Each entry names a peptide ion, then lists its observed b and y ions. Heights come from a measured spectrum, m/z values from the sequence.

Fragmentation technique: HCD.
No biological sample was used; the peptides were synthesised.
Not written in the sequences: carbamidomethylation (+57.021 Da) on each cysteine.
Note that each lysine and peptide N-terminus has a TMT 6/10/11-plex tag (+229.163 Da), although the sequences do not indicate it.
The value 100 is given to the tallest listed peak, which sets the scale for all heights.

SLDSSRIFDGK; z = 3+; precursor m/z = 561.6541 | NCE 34
317.202[6] b1
348.200[2] y4(2+)
376.276[6] y1
430.286[4] b2
433.297[83] y2
438.243[27] b6(2+)
482.793[2] y6(2+)
494.785[2] b7(2+)
526.309[3] y7(2+)
545.313[56] b3
548.324[24] y3
568.319[5] b8(2+)
569.825[100] y8(2+)
625.833[77] b9(2+)
627.338[4] y9(2+)
632.345[6] b4
654.343[2] b10(2+)
683.880[5] y10(2+)
695.393[16] y4
719.377[3] b5
808.477[7] y5

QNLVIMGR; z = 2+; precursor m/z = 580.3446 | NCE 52
175.119[51] y1
232.140[12] y2
358.229[39] b1
363.181[12] y3
472.272[100] b2
476.265[8] y4
575.333[6] y5
585.356[57] b3
684.424[17] b4
688.417[3] y6
802.460[3] y7

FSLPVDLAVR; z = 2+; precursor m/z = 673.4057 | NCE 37
175.119[45] y1
274.187[4] y2
345.224[5] y3
377.239[24] b1
458.309[100] y4
464.271[37] b2
573.336[4] y5
577.355[56] b3
672.404[2] y6
674.407[3] b4
769.457[39] y7
773.476[7] b5
882.541[10] y8
888.503[81] b6
969.573[32] y9
1001.587[14] b7
1072.624[18] b8
1171.692[10] b9

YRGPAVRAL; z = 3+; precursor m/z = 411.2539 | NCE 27
132.102[37] y1
203.139[21] y2
275.171[100] b2(2+)
303.682[37] b3(2+)
313.703[56] y6(2+)
342.214[24] y7(2+)
352.208[5] b4(2+)
359.240[21] y3
387.727[51] b5(2+)
393.234[27] b1
437.261[43] b6(2+)
458.309[80] y4
529.346[84] y5
626.398[55] y6
683.420[48] y7

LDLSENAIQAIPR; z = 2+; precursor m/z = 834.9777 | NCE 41
175.119[26] y1
272.172[56] y2
343.254[26] b1
385.256[8] y3
456.293[13] y4
458.281[100] b2
571.365[25] b3
584.352[10] y5
658.397[25] b4
697.436[7] y6
768.473[10] y7
787.440[35] b5
882.516[20] y8
901.483[49] b6
972.520[71] b7
1011.558[8] y9
1085.604[22] b8
1098.590[16] y10
1211.674[38] y11
1213.663[12] b9
1284.700[5] b10
1326.701[17] y12

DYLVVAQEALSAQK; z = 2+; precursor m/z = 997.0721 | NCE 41
345.197[61] b1
376.276[29] y1
504.334[22] y2
508.260[68] b2
575.371[18] y3
621.345[100] b3
662.403[26] y4
720.413[74] b4
775.488[12] y5
819.481[36] b5
846.525[14] y6
890.518[16] b6
975.567[8] y7
1018.577[8] b7
1103.626[7] y8
1147.620[8] b8
1174.663[12] y9
1218.657[5] b9
1273.731[8] y10
1331.741[2] b10
1372.800[4] y11
1485.884[2] y12